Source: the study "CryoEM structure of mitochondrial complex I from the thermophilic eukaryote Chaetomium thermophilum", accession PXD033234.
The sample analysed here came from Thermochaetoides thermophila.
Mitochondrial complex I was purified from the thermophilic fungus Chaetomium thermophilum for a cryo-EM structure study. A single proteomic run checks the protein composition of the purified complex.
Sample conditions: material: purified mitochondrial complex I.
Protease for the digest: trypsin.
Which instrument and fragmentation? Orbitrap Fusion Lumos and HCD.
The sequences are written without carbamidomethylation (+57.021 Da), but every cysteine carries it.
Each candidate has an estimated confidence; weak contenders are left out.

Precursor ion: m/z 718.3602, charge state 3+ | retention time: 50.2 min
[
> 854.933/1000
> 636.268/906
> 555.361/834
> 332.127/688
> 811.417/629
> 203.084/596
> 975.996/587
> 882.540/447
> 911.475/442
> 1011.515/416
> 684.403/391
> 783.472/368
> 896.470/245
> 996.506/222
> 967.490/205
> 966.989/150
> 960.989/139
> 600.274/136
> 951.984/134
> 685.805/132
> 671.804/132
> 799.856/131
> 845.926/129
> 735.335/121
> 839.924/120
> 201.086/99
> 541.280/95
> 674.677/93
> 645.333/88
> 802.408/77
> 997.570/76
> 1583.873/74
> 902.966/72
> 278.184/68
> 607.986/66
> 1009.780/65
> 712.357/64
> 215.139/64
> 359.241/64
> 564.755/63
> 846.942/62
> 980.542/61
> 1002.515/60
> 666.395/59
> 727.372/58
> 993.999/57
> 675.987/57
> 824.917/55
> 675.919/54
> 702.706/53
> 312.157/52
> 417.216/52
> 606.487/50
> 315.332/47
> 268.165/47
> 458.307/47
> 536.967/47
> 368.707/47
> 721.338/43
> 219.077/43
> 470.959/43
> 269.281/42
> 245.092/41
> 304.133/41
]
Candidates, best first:
1) MAEISPALAAYDVVEPVALR with a calcium ion in place of two protons (+37.947 Da) (unlocalised), probability 0.90
Species: Chaetomium thermophilum
Precursor neutral mass: 2152.059 Da
Fragment ions:
y(3) +ALR: 359.241
y(4) +V: 458.307
y(5) +P: 555.361
y(5)++: 278.184
y(6) +E: 684.403
y(7) +V: 783.472
y(8) +V: 882.540
y(13)++: 727.372
y(15)++ +PA: 811.417
y(16)++ +S: 854.933
y(17)++ +I: 911.475
y(17)+++: 607.986
y(18)++ +E: 975.996
y(19)++ +A: 1011.515
y(19)+++: 674.677
b(2) +MA: 203.084
b(3) +E: 332.127
y(6)-H2O: 666.395
y(15)-H2O++: 802.408
y(16)-H2O++: 845.926
y(17)-NH3++: 902.966
y(18)-H2O++: 966.989
y(18)-NH3++: 967.490
y(19)-H2O++: 1002.515
a(3): 304.133
prec-H2O+++: 712.357
AE internal: 201.086
PVA internal: 268.165